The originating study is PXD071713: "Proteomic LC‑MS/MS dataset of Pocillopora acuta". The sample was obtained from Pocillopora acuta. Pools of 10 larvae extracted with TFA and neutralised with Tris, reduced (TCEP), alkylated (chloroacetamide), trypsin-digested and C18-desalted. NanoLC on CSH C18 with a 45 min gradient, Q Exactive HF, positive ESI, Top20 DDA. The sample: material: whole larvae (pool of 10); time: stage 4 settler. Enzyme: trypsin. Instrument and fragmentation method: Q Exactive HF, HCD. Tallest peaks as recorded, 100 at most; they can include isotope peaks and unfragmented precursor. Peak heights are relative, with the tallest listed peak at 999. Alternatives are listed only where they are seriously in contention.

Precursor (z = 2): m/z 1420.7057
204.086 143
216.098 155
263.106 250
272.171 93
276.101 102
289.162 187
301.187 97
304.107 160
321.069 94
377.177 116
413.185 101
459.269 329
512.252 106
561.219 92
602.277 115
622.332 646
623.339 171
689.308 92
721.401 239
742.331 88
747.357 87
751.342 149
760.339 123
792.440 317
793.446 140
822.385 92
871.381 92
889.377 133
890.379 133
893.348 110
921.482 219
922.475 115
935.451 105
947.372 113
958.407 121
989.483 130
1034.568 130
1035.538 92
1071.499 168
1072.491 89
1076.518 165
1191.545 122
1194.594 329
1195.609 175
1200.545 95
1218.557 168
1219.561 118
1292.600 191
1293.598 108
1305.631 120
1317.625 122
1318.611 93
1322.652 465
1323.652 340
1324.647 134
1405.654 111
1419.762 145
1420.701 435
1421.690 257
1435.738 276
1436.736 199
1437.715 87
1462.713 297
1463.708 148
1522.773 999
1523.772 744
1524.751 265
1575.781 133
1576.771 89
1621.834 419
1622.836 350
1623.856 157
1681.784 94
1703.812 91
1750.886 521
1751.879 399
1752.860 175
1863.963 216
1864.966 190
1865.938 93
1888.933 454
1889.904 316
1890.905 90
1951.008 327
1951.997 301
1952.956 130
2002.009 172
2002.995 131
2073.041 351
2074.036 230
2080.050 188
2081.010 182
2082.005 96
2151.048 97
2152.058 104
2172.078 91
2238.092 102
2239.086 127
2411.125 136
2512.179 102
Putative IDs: {"NVGPDWVALGQQLGLTDSELQEISDR": "99%"}
Precursor error: -0.7 ppm; Explained intensity: 24%; Bonds covered: 14 of 25; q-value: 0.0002; Precursor neutral mass: 2839.397 Da; Residues the ladder does not order: N1-W6, G10-Q11, E19-L20, Q21-I23, S24-R26
Fragment ions:
377.177 → y3 +SDR
747.357 → y6 +QEI
989.483 → y8 +EL
1076.518 → y9 +S
1191.545 → y10 +D
1292.600 → y11 +T
1405.654 → y12 +L
1462.713 → y13 +G
1575.781 → y14 +L
1703.812 → y15 +Q
1888.933 → y17 +GQ
2002.009 → y18 +L
2073.041 → y19 +A
2172.078 → y20 +V
1435.738 → b14
602.277 → y5-NH3
1305.631 → y24-NH3²⁺
751.342 → b7-NH3
822.385 → b8-NH3
935.451 → b9-NH3
1420.701 → prec²⁺
1293.598 → y11 13C
1436.736 → b14 13C
1463.708 → y13 13C
1576.771 → y14 13C
2074.036 → y19 13C
Probably co-isolated: SGAITGDSAESLEVSIQC(cam)LEAVYGINR [z=2] - b3 216.098, y2 289.162, y4 459.269, y5 622.332, b8 689.308, y6 721.401, y8 921.482, y10 1194.594, y11 1322.652, y13 1522.773, y14 1621.834, y15 1750.886, y16 1863.963, y20 2238.092